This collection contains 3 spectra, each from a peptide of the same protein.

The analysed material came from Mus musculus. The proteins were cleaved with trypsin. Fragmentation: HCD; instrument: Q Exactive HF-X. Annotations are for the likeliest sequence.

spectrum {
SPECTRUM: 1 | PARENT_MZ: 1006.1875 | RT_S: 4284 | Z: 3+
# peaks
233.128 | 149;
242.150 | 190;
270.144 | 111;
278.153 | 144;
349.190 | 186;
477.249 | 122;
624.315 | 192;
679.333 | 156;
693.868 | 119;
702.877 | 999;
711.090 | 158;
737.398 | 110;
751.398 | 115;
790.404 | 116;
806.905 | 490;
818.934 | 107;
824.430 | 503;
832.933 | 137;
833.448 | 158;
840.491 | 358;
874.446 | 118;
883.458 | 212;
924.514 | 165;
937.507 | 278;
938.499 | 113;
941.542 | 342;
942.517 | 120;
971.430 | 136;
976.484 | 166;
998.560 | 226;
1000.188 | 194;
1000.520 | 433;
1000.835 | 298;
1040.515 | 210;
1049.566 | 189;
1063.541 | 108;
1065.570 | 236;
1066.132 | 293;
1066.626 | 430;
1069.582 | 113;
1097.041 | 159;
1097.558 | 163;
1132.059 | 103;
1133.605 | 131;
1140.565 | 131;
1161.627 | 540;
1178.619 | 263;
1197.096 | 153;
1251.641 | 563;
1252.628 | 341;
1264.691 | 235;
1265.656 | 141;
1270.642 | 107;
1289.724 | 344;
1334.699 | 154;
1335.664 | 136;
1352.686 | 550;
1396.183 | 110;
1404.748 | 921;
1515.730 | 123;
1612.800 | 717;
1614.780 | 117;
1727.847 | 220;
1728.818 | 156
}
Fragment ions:
m/z 278.15: y2
m/z 349.19: y3
m/z 477.25: y4
m/z 624.32: y5
m/z 737.40: y6
m/z 824.43: y7
m/z 937.51: y8
m/z 1065.57: y9
m/z 1251.64: y11
m/z 1352.69: y12
m/z 1515.73: y13
m/z 1612.80: y14
m/z 806.91: y14^2
m/z 1727.85: y15
m/z 840.49: b8
m/z 941.54: b9
m/z 998.56: b10
m/z 1161.63: b11
m/z 1289.72: b12
m/z 1404.75: b13
m/z 702.88: b13^2
m/z 751.40: b14^2
m/z 832.93: b15^2
m/z 883.46: b16^2
m/z 976.48: b18^2
m/z 1040.52: b19^2
m/z 1140.57: b21^2
m/z 1270.64: b23^2
m/z 1334.70: b24^2
m/z 1335.66: y12-NH3
m/z 924.51: b9-NH3
m/z 693.87: b13-H2O^2
m/z 874.45: b16-H2O^2
m/z 1132.06: b21-NH3^2
m/z 1000.19: parent-H2O^3
m/z 1000.52: parent-NH3^3
m/z 242.15: int(QI)
Sequences that fit:
1) LLSAERAVTGYKDPYTGEQISLFQAMK - firm, 99%

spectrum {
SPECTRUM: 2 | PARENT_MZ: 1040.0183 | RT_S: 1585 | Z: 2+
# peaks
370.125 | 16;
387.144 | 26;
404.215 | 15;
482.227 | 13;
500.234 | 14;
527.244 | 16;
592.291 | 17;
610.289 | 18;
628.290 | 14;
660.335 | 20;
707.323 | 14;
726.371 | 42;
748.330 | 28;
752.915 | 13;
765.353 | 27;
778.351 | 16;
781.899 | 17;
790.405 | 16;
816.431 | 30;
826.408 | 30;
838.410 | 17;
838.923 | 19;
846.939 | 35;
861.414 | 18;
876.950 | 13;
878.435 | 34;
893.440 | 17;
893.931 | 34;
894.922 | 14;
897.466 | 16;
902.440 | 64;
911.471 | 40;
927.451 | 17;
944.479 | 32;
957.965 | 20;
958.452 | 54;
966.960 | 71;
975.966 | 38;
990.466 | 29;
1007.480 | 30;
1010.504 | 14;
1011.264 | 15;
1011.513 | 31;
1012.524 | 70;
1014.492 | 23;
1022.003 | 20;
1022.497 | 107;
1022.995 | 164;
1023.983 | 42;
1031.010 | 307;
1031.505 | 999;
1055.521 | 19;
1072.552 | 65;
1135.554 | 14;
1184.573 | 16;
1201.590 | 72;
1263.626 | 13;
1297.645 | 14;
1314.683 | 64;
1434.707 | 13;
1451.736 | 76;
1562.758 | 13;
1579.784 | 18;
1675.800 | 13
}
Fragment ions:
m/z 404.22: y3
m/z 660.34: y5
m/z 816.43: y6
m/z 944.48: y7
m/z 1072.55: y8
m/z 1201.59: y9
m/z 1314.68: y10
m/z 1451.74: y11
m/z 726.37: y11^2
m/z 1579.78: y12
m/z 790.41: y12^2
m/z 846.94: y13^2
m/z 911.47: y14^2
m/z 975.97: y15^2
m/z 387.14: b3
m/z 500.23: b4
m/z 628.29: b5
m/z 765.35: b6
m/z 878.44: b7
m/z 1007.48: b8
m/z 1135.55: b9
m/z 1675.80: b13
m/z 838.41: b13^2
m/z 902.44: b14^2
m/z 966.96: b15^2
m/z 927.45: y7-NH3
m/z 1055.52: y8-NH3
m/z 1184.57: y9-NH3
m/z 592.29: y9-H2O^2
m/z 1297.65: y10-NH3
m/z 1434.71: y11-NH3
m/z 1562.76: y12-NH3
m/z 781.90: y12-NH3^2
m/z 370.13: b3-NH3
m/z 482.23: b4-H2O
m/z 610.29: b5-H2O
m/z 748.33: b6-NH3
m/z 861.41: b7-NH3
m/z 990.47: b8-NH3
m/z 893.44: b14-H2O^2
m/z 893.93: b14-NH3^2
m/z 957.97: b15-H2O^2
m/z 958.45: b15-NH3^2
m/z 1031.01: parent-H2O^2
m/z 1031.51: parent-NH3^2
Sequences that fit:
1) QEELQHLEQQRQQQEK - firm, 99%

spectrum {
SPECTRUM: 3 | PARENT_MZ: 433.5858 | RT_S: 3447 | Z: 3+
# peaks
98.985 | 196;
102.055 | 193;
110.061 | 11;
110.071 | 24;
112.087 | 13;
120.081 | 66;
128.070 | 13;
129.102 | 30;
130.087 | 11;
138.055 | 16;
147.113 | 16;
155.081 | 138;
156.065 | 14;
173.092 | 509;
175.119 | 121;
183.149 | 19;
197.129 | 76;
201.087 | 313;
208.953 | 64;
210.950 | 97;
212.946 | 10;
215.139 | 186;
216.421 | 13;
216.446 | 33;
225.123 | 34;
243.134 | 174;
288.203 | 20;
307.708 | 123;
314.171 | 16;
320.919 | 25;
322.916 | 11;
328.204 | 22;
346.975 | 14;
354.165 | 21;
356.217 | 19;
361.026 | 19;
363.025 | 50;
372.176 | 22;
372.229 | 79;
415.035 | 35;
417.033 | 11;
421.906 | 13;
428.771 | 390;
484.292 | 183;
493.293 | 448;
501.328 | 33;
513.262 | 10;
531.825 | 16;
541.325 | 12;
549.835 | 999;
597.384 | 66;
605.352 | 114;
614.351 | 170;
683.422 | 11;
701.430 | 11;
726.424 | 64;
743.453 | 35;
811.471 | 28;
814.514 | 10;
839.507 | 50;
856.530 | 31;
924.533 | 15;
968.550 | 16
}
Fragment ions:
m/z 175.12: y1
m/z 288.20: y2
m/z 501.33: y4
m/z 307.71: y5^2
m/z 743.45: y6
m/z 372.23: y6^2
m/z 856.53: y7
m/z 428.77: y7^2
m/z 493.29: y8^2
m/z 549.84: y9^2
m/z 614.35: y10^2
m/z 201.09: b2
m/z 314.17: b3
m/z 597.38: y5-NH3
m/z 726.42: y6-NH3
m/z 839.51: y7-NH3
m/z 968.55: y8-NH3
m/z 541.33: y9-NH3^2
m/z 605.35: y10-H2O^2
m/z 173.09: a2
m/z 215.14: int(EL-CO)
m/z 225.12: int(EL-H2O)
m/z 243.13: int(EL)
m/z 354.17: int(ELE-H2O)
m/z 356.22: int(LEL)
m/z 372.18: int(ELE)
m/z 102.06: immonium E
m/z 112.09: immonium R-NH3
Sequences that fit:
1) AELELELGRIR - firm, 99%

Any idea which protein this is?
Plectin (Plec, Q9QXS1).